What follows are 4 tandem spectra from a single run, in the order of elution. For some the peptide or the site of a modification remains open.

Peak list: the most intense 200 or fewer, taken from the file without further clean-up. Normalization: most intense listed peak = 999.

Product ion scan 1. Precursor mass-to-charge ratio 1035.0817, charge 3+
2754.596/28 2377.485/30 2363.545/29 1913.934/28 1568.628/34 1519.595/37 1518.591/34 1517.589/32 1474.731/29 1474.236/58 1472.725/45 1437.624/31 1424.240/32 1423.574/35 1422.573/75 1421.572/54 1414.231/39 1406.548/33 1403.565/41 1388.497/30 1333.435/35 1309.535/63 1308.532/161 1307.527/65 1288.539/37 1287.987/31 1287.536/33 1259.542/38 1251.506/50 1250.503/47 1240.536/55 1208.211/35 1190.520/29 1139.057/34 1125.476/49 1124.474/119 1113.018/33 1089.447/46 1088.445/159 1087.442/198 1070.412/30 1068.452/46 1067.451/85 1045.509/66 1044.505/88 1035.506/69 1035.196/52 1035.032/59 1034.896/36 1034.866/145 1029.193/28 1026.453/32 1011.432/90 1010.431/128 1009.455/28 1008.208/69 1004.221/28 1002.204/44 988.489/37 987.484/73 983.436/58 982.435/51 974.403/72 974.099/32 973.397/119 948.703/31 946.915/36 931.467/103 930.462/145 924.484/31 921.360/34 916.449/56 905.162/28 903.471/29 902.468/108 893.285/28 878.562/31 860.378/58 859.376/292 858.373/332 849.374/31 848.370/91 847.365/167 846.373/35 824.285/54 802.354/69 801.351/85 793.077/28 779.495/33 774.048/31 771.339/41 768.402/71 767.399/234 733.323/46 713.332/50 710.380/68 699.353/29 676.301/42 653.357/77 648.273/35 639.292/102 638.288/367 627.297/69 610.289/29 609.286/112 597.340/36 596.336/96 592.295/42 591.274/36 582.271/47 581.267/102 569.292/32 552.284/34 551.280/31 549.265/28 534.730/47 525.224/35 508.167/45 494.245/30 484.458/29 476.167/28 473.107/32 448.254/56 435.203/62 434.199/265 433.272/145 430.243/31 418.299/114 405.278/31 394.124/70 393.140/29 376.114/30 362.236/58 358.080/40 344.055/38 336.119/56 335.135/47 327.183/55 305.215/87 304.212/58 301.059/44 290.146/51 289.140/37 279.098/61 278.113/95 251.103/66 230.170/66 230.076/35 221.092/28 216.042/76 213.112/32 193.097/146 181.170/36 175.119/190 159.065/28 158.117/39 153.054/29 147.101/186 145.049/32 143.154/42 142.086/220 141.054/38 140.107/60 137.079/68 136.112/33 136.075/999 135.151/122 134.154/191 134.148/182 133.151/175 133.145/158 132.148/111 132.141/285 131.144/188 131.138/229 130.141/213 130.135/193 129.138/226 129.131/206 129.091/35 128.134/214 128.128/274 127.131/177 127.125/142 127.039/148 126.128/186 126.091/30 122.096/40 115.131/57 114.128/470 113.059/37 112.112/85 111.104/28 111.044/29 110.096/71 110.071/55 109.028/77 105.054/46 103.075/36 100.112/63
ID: [+304.2071]-GAYGGGYGGY[+79.9663]DDYNGYNDGYGFGSDR at M+2
How sure: possible
Runners-up: [+304.2071]-GAYGGGYGGYDDY[+79.9663]NGYNDGYGFGSDR at M+2 (unlikely); [+304.2071]-GAYGGGY[+79.9663]GGYDDYNGYNDGYGFGSDR at M+2 (unlikely)
Neutral mass: 3102.223 Da (M+2 peak)
Annotated peaks, assuming the first:
175.119	y1
290.146	y2
434.199	y4
581.267	y5
638.288	y6
801.351	y7
858.373	y8
973.397	y9
1087.442	y10
1250.503	y11
1307.527	y12
1421.572	y13
362.236	b1
433.272	b2
596.336	b3
653.357	b4
710.380	b5
767.399	b6
930.462	b7
987.484	b8
1044.505	b9
1287.536	b10
1517.589	b12
1070.412	y10-NH3
1403.565	y13-H2O
405.278	a2
902.468	a7
1259.542	a10
193.097	int YG-CO
221.092	int YG
230.076	int ND
251.103	int DY-CO
278.113	int YN
279.098	int DY
301.059	int GY[+79.9663]
335.135	int YNG
336.119	int DGY
358.080	int GGY[+79.9663]
393.140	int DYN
394.124	int DDY
473.107	int GGY[+79.9663]D
508.167	int DDYN
136.075	imm(Y)
216.042	imm(Y(ph))
305.215	tag ion
126.128	tag reporter
127.125	tag reporter
127.131	tag reporter
128.128	tag reporter
128.134	tag reporter
129.131	tag reporter
129.138	tag reporter
130.135	tag reporter
130.141	tag reporter
131.138	tag reporter
131.144	tag reporter
132.141	tag reporter
132.148	tag reporter
133.145	tag reporter
133.151	tag reporter
134.148	tag reporter
134.154	tag reporter
135.151	tag reporter
137.079	imm(Y) iso1
435.203	y4 iso1
582.271	y5 iso1
597.340	b3 iso1
639.292	y6 iso1
768.402	b6 iso1
802.354	y7 iso1
859.376	y8 iso1
860.378	y8 iso2
903.471	a7 iso1
931.467	b7 iso1
974.403	y9 iso1
988.489	b8 iso1
1045.509	b9 iso1
1088.445	y10 iso1
1089.447	y10 iso2
1251.506	y11 iso1
1288.539	b10 iso1
1308.532	y12 iso1
1309.535	y12 iso2
1422.573	y13 iso1
1423.574	y13 iso2
1518.591	b12 iso1
1519.595	b12 iso2

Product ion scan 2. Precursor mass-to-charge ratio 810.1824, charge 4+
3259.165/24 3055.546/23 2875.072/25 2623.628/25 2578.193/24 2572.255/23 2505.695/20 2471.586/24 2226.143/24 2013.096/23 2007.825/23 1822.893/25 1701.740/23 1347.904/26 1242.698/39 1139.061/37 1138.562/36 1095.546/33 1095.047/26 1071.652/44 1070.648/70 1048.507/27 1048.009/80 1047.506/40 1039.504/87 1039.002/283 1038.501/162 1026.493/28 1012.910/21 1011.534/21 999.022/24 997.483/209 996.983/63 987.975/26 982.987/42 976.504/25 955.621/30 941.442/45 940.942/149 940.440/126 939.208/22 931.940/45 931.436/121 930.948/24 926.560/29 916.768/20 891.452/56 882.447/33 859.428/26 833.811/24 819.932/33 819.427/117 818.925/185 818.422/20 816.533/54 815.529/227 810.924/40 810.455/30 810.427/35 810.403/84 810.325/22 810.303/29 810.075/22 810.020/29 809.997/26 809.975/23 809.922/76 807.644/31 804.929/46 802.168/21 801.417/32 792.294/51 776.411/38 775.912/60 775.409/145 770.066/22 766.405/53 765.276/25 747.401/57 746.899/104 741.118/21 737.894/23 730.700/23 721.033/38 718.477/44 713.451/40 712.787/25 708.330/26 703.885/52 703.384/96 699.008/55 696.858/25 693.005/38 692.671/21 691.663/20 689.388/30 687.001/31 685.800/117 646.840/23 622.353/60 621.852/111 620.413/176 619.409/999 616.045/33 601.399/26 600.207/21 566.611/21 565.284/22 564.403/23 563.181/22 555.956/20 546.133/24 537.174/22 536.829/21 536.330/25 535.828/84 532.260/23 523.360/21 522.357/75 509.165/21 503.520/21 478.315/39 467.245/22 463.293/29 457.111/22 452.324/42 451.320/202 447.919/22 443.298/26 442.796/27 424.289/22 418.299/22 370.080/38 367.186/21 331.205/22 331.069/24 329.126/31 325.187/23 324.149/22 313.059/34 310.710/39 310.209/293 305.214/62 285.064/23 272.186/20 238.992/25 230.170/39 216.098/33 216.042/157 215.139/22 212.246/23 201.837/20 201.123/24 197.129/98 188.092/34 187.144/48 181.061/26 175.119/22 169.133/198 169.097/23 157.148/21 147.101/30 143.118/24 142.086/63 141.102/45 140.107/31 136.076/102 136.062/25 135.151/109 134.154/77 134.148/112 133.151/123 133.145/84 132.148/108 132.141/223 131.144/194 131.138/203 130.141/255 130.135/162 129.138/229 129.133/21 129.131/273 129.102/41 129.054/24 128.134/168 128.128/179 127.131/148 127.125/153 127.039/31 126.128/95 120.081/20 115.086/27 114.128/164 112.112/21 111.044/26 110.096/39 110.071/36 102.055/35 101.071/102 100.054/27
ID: [+304.2071]-FK[+304.2071]AN[+0.9840]GDYSGSYLTLS[+79.9663]QPVPAK[+304.2071] at M+1
How sure: probable
Formula: C126[13C]21H230N27[15N]6O45P
Theoretical neutral mass: 3235.6988 Da
Share of listed intensity explained: 60%
Neutral mass: 3236.700 Da (M+1 peak)
Annotated peaks:
451.320	y1
522.357	y2
619.409	y3
310.209	y3++
718.477	y4
815.529	y5
442.796	b2++
955.621	b3
478.315	b3++
1070.648	b4
535.828	b4++
1242.698	b6
621.852	b6++
703.384	b7++
746.899	b8++
775.409	b9++
818.925	b10++
601.399	y3-H2O
926.560	y6-NH3
737.894	b8-H2O++
766.405	b9-H2O++
891.452	b11-H2O++
1138.562	b15-H2O++
424.289	a1
141.102	int PA-CO
169.097	int PA
169.133	int PV-CO
187.144	int LT-CO
197.129	int PV
215.139	int LT
325.187	int QPV
101.071	imm(Q)
120.081	imm(F)
136.076	imm(Y)
305.214	tag ion
126.128	tag reporter
127.125	tag reporter
127.131	tag reporter
128.128	tag reporter
128.134	tag reporter
129.131	tag reporter
129.133	tag reporter
129.138	tag reporter
130.135	tag reporter
130.141	tag reporter
131.138	tag reporter
131.144	tag reporter
132.141	tag reporter
132.148	tag reporter
133.145	tag reporter
133.151	tag reporter
134.148	tag reporter
134.154	tag reporter
135.151	tag reporter
310.710	y3++ iso1
443.298	b2++ iso1
452.324	y1 iso1
523.360	y2 iso1
536.330	b4++ iso1
536.829	b4++ iso2
620.413	y3 iso1
622.353	b6++ iso1
703.885	b7++ iso1
747.401	b8++ iso1
775.912	b9++ iso1
776.411	b9++ iso2
816.533	y5 iso1
819.427	b10++ iso1
819.932	b10++ iso2
1071.652	b4 iso1
1139.061	b15-H2O++ iso1

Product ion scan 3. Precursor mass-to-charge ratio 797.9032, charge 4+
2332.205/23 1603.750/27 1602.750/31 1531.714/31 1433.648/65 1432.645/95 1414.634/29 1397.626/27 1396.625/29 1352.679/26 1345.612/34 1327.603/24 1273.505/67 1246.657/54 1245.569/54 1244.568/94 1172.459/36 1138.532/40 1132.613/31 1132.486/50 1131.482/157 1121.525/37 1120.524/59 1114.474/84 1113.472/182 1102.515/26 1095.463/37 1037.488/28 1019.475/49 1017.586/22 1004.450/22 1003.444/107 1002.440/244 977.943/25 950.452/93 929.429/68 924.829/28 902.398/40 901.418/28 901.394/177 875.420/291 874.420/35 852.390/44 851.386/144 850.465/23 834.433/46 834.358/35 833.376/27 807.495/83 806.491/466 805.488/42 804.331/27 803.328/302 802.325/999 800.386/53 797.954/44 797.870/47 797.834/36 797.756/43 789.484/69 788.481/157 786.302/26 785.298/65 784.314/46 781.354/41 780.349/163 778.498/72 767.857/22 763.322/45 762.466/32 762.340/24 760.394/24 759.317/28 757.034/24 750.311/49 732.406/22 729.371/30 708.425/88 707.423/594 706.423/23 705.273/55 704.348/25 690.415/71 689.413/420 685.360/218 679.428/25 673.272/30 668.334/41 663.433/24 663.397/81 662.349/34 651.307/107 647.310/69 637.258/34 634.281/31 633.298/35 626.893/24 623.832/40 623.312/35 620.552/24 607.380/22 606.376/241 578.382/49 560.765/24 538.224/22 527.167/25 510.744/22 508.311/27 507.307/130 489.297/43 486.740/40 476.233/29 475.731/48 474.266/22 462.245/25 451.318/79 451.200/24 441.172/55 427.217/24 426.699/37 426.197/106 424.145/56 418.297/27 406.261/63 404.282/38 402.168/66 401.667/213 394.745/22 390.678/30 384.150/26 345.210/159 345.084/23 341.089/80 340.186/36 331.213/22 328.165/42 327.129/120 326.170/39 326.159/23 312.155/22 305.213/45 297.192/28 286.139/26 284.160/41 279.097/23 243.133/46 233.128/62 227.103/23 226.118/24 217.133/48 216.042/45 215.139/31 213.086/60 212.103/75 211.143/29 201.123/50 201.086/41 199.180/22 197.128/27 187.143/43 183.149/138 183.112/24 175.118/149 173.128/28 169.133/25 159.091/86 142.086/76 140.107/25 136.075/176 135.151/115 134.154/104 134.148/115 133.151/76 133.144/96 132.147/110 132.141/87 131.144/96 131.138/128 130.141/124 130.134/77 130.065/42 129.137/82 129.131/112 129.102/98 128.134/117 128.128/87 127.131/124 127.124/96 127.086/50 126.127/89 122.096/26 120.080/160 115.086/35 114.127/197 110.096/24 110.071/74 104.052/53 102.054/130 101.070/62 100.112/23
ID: [+304.2071]-TTVTVPNDGGPIEAVSTIETVPY[+79.9663]WTR at M+1
How sure: probable
Formula: C133[13C]7H221N32[15N]2O48P
Theoretical neutral mass: 3186.5811 Da
Share of listed intensity explained: 66%
Neutral mass: 3187.584 Da (M+1 peak)
Annotated peaks:
175.118	y1
462.245	y3
705.273	y4
802.325	y5
401.667	y5++
901.394	y6
451.200	y6++
1002.440	y7
1131.482	y8
1244.568	y9
1345.612	y10
1432.645	y11
1531.714	y12
1602.750	y13
406.261	b1
507.307	b2
606.376	b3
707.423	b4
806.491	b5
1017.586	b7
1132.613	b8
1246.657	b10
784.314	y5-H2O
785.298	y5-NH3
1113.472	y8-H2O
1327.603	y10-H2O
1414.634	y11-H2O
1019.475	y18-H2O++
489.297	b2-H2O
689.413	b4-H2O
788.481	b5-H2O
578.382	a3
679.428	a4
778.498	a5
169.133	int VP-CO
173.128	int TV-CO
183.112	int TV-H2O
183.149	int PI-CO
187.143	int TI-CO
197.128	int VP
201.086	int EA
201.123	int TV
211.143	int PI
212.103	int PN
215.139	int TI
243.133	int IE
327.129	int PND
340.186	int PIE
341.089	int PY[+79.9663]
384.150	int PNDG
426.197	int VPND
427.217	int ETVP
441.172	int PNDGG
527.167	int PY[+79.9663]W
538.224	int PNDGGP
102.054	imm(E)
136.075	imm(Y)
159.091	imm(W)
216.042	imm(Y(ph))
305.213	tag ion
126.127	tag reporter
127.124	tag reporter
127.131	tag reporter
128.128	tag reporter
128.134	tag reporter
129.131	tag reporter
129.137	tag reporter
130.134	tag reporter
130.141	tag reporter
131.138	tag reporter
131.144	tag reporter
132.141	tag reporter
132.147	tag reporter
133.144	tag reporter
133.151	tag reporter
134.148	tag reporter
134.154	tag reporter
135.151	tag reporter
402.168	y5++ iso1
508.311	b2 iso1
607.380	b3 iso1
690.415	b4-H2O iso1
708.425	b4 iso1
786.302	y5-NH3 iso1
789.484	b5-H2O iso1
803.328	y5 iso1
804.331	y5 iso2
807.495	b5 iso1
902.398	y6 iso1
1003.444	y7 iso1
1004.450	y7 iso2
1114.474	y8-H2O iso1
1132.486	y8 iso1
1245.569	y9 iso1
1433.648	y11 iso1
1603.750	y13 iso1

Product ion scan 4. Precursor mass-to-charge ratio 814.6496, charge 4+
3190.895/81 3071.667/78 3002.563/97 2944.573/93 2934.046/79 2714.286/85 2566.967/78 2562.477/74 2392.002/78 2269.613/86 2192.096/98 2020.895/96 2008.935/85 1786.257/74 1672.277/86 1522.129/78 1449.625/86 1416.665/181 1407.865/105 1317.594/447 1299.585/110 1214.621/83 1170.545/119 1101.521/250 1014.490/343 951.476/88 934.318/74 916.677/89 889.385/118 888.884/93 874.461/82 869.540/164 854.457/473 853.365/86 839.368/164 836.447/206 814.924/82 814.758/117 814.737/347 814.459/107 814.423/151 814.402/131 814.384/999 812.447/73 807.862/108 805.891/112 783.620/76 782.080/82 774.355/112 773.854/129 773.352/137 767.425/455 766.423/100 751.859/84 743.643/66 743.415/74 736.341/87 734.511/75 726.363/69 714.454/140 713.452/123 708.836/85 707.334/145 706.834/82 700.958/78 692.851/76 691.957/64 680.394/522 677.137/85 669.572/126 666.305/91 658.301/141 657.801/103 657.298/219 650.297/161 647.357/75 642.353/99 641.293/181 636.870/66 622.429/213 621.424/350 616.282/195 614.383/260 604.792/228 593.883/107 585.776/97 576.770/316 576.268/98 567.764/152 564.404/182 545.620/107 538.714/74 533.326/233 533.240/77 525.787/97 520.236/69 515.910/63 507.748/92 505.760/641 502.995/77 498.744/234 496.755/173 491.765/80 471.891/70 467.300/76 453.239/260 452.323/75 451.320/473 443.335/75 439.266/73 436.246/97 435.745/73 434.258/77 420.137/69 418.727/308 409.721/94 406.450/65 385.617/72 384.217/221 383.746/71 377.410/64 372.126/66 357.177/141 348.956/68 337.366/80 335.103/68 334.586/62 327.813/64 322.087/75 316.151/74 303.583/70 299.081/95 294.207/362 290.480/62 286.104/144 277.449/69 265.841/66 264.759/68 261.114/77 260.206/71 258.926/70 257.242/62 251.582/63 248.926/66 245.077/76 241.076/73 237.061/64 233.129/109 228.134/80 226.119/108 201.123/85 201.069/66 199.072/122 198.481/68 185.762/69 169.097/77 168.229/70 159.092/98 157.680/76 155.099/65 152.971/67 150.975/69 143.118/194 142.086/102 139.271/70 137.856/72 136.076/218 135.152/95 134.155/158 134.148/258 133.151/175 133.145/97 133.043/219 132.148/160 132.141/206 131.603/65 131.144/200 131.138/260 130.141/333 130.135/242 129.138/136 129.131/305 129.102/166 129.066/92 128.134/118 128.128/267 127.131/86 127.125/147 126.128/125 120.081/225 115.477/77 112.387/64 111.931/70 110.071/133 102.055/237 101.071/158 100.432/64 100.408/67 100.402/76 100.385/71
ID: [+304.2071]-AHEPTY[+79.9663]FTVDC[+57.0215]AEAGQGDVSIGIK[+304.2071] at M+2
How sure: probable
Formula: C127[13C]14H220N31[15N]4O48PS
Theoretical neutral mass: 3252.5659 Da
Share of listed intensity explained: 28%
Neutral mass: 3254.569 Da (M+2 peak)
Annotated peaks:
451.320	y1
564.404	y2
621.424	y3
734.511	y4
642.353	b3
666.305	b8++
773.352	b10++
853.365	b11++
888.884	b12++
766.423	y13-NH3++
533.240	b6-H2O++
657.298	b8-H2O++
706.834	b9-H2O++
101.071	imm(Q)
102.055	imm(E)
110.071	imm(H)
120.081	imm(F)
133.043	imm(C(cam))
136.076	imm(Y)
126.128	tag reporter
127.125	tag reporter
127.131	tag reporter
128.128	tag reporter
128.134	tag reporter
129.131	tag reporter
129.138	tag reporter
130.135	tag reporter
130.141	tag reporter
131.138	tag reporter
131.144	tag reporter
132.141	tag reporter
132.148	tag reporter
133.145	tag reporter
133.151	tag reporter
134.148	tag reporter
134.155	tag reporter
135.152	tag reporter
452.323	y1 iso1
622.429	y3 iso1
657.801	b8-H2O++ iso1
658.301	b8-H2O++ iso2
707.334	b9-H2O++ iso1
773.854	b10++ iso1
774.355	b10++ iso2
889.385	b12++ iso1

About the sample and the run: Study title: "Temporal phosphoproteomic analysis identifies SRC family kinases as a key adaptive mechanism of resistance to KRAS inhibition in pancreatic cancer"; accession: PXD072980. This one is from Homo sapiens. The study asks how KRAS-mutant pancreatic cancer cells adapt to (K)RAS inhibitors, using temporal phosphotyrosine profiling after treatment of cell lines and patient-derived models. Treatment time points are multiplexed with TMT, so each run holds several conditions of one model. Experimental condition: strain: Panc 04.03; material: pancreatic cancer cells. Digestion of the proteins employed trypsin. The fragmentation method was HCD, and the measurements were made on Orbitrap Exploris 480.